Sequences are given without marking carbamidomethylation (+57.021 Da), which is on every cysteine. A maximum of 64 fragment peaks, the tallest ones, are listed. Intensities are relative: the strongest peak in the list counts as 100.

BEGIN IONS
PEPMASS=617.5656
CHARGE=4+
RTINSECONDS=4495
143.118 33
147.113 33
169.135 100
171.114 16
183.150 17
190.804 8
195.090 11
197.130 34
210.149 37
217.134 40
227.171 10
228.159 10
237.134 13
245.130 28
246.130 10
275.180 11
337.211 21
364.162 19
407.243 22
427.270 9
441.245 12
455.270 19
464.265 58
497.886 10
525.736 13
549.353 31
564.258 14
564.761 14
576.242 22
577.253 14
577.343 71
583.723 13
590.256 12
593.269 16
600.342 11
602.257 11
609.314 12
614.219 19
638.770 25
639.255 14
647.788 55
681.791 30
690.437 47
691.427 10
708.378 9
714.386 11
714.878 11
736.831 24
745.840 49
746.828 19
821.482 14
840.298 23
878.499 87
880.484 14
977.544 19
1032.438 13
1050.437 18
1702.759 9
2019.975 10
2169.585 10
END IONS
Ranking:
  AVVHGILMGVPVPFPIPEPDGCK and a potassium ion in place of a proton (+37.956 Da), position not fixed by the fragments: probable, 90%
From protein: NPC intracellular cholesterol transporter 2 (NPC2, P61916); Taxon: Homo sapiens; Measured neutral mass: 2466.233 Da
Interpreted peaks: a2 at 143.118, y1 at 147.113, internal VP-CO at 169.135, b2 at 171.114, internal HG at 195.090, internal VP at 197.130, internal PF-CO at 217.134, internal VH at 237.134, internal PF at 245.130, y3 at 364.162, b4 at 407.243, internal PFPI at 455.270, b5 at 464.265, a6 at 549.353, y5 at 576.242, b6 at 577.343, y10-H2O++ at 590.256, y11-H2O++ at 638.770, y11-NH3++ at 639.255, y11++ at 647.788, b7 at 690.437, y13-H2O++ at 736.831, y13++ at 745.840, b8 at 821.482, y7 at 840.298, b9 at 878.499, b10 at 977.544, y9-H2O at 1032.438, y9 at 1050.437

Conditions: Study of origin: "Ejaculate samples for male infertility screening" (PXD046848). Sample organism: Homo sapiens. Recorded for this sample: material: seminal plasma; clinical group: healthy normozoospermic fertile. Peptides were generated by digestion with trypsin. Data were collected on Q Exactive HF.